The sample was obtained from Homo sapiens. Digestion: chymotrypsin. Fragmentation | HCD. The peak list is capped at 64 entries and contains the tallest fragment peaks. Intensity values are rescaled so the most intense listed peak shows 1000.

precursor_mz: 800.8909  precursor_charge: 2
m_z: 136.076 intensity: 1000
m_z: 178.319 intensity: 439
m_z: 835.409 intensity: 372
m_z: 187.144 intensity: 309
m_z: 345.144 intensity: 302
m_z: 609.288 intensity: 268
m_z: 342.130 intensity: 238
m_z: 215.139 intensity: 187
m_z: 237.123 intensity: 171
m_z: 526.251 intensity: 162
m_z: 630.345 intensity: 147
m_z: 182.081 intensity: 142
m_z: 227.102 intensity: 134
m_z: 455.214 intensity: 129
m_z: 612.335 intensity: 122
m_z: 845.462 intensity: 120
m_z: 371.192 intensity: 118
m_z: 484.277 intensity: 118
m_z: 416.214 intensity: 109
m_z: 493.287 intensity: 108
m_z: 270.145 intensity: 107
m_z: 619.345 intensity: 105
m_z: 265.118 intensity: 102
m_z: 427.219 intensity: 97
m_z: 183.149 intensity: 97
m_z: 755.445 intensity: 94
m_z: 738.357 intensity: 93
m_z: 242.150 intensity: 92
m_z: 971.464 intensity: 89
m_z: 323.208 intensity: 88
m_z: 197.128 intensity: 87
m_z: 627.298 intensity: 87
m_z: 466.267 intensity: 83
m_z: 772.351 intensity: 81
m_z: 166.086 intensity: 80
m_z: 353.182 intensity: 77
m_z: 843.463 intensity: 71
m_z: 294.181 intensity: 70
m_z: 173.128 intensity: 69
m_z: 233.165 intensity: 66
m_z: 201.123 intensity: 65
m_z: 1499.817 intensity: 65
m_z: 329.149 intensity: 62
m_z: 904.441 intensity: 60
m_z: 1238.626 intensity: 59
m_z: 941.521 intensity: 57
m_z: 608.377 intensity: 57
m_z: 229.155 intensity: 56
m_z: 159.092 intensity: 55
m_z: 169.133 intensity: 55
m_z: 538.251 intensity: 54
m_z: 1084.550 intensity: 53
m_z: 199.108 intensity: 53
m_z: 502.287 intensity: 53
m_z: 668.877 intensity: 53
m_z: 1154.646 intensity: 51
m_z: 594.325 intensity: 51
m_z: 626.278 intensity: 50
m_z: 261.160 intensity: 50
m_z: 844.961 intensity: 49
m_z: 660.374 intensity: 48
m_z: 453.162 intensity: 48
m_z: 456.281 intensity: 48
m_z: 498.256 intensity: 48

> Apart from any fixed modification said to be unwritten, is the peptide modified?
None to report.

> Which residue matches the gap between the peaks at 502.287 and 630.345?
A residue mass of 128.059, that of glutamine (Q), matches the observed gap of 128.058.

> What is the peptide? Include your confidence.
- TISSLQPEDIATYY - 0.99

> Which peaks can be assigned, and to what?
182.081: y1, 345.144: y2, 215.139: b2, 502.287: b5, 630.345: b6, 971.464: b9, 1084.550: b10, 197.128: b2-H2O, 371.192: b4-H2O, 484.277: b5-H2O, 612.335: b6-H2O, 1238.626: b12-H2O, 187.144: a2, 342.130: int. PED, 416.214: int. SSLQ, 455.214: int. PEDI, 526.251: int. PEDIA, 627.298: int. PEDIAT, 136.076: Imm-Y

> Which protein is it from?
Immunoglobulin kappa variable 1-33 (IGKV1-33, P01594), residues 96 to 109.

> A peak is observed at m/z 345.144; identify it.
The peak at m/z 345.144 is the ion y2, which here means the last 2 residues (YY), charge 1+.

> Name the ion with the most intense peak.
The ion observed at m/z 136.076 is Imm-Y. It represents the immonium ion of tyrosine.

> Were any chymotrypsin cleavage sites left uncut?
The number of missed sites is 2: after L5 and Y13.